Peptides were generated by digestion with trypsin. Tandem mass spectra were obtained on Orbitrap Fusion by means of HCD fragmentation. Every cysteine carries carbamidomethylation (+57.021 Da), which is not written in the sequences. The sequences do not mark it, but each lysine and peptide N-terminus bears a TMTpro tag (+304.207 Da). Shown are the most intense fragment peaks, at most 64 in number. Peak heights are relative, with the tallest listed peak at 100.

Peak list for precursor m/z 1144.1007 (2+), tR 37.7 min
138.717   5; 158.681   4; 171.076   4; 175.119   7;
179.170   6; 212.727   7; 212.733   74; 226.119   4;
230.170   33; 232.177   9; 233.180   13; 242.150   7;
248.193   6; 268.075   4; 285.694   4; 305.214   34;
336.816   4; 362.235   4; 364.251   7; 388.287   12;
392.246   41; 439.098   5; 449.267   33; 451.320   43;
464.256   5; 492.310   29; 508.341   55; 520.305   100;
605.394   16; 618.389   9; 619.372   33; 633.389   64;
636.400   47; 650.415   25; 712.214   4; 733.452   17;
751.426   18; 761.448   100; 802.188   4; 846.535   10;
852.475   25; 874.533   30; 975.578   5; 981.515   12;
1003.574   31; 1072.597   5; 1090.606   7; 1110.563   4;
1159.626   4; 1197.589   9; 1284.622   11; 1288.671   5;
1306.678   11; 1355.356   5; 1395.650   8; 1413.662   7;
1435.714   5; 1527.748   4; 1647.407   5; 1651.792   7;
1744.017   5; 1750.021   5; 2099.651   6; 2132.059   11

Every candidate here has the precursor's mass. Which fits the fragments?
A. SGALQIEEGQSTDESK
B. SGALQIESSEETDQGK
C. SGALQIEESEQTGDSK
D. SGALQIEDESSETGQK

Choose B, SGALQIESSEETDQGK. Matches (b and y ions) = 10 for A, 21 for B, 10 for C and 12 for D.

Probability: 99%
Annotation: y1 451.320, y2 508.341, y3 636.400, y4 751.426, y5 852.475, y6 981.515, y7 1110.563, y8 1197.589, y9 1284.622, y10 1413.662, b1 392.246, b2 449.267, b3 520.305, b4 633.389, b5 761.448, b6 874.533, b7 1003.574, b8 1090.606, b10 1306.678, b11 1435.714, b13 1651.792, y3-H2O 618.389, y3-NH3 619.372, y10-H2O 1395.650, b8-H2O 1072.597, b9-H2O 1159.626, b10-H2O 1288.671, a1 364.251, a3 492.310, a4 605.394, a5 733.452, a6 846.535, a7 975.578, int. LQ 242.150, cleaved tag 305.214